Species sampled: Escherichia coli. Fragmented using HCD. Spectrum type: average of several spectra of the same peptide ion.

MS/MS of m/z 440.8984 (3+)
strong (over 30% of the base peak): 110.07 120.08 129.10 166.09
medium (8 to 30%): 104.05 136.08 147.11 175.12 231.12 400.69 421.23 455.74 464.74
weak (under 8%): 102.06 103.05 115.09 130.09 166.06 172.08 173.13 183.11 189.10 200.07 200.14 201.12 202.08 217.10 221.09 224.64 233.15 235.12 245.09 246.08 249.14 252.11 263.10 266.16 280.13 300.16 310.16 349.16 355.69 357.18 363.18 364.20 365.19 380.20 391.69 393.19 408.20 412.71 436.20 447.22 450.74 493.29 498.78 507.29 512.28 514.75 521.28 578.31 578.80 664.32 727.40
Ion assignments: {"120.08": "imm(F)", "166.09": "y1", "110.07": "imm(H)", "464.74": "b8^2+", "455.74": "b8-18^2+", "421.23": "b7^2+", "235.12": "int PH", "364.20": "b6^2+", "493.29": "b4", "521.28": "b9^2+", "266.16": "b2", "252.11": "int HN", "578.80": "b10^2+ M+1", "436.20": "int PHNS", "263.10": "y2-17", "412.71": "b7-17^2+", "201.12": "int SL", "512.28": "b9-18^2+", "365.19": "int HNL", "578.31": "b10^2+", "173.13": "int SL-28", "202.08": "int NS", "380.20": "b3", "727.40": "b6", "183.11": "int SL-18", "349.16": "int PHN", "363.18": "b3-17", "249.14": "b2-17", "355.69": "b6-17^2+", "280.13": "y2"}
Match: KHNLPHNSLNF 99%
Chemical formula: C59H89N19O16; Intensity explained: 61%; Cleavages seen: 8 of 10; Residues the ladder does not order: K1-H2, P5-H6